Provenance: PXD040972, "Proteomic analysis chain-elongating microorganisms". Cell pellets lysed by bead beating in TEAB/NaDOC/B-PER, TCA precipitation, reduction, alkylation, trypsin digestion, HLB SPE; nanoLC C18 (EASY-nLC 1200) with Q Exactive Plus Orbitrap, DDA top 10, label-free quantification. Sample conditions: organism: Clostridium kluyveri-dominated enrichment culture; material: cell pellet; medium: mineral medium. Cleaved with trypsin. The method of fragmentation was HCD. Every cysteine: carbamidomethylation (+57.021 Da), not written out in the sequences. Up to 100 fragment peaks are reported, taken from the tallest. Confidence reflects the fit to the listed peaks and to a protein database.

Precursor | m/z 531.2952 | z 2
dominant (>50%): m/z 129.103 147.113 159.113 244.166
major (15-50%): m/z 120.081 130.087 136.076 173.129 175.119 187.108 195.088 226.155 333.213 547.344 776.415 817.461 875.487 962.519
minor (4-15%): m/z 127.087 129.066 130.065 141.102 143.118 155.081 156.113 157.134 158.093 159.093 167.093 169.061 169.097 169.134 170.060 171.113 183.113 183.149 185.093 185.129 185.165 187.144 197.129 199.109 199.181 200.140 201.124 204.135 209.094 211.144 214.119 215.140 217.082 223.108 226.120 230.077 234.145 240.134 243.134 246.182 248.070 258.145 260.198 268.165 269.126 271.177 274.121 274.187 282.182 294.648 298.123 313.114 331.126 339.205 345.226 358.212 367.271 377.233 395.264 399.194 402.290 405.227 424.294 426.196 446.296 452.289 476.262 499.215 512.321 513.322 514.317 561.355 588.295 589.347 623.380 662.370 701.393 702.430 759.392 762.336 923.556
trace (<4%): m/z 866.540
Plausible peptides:
#1 VSVNDTISVK - high, 99%
Formula: C45H80N12O17
Monoisotopic mass: 1060.5764 Da
Precursor error: -0.6 ppm
Intensity explained: 39%
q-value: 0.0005
Observed mass: 1060.576 Da
Residues whose order the peaks leave open: none
Peaks accounted for: y1-H2O at 129.103, y1-NH3 at 130.087, y1 at 147.113, a2 at 159.113, b2-H2O at 169.097, b2 at 187.108, y2 at 246.182, b3-H2O at 268.165, int NDT-H2O at 313.114, int NDT at 331.126, y3 at 333.213, y4 at 446.296, y5 at 547.344, y6 at 662.370, y7-NH3 at 759.392, y7 at 776.415, y8 at 875.487, y9 at 962.519
Likely co-fragmented peptide: HGPIALIDPK/2 at m/z 530.81, with b2 at 195.088, y2 at 244.166, b4 at 405.227, b5 at 476.262, b6 at 589.347, b7 at 702.430, b8 at 817.461, y8 at 866.540, y9 at 923.556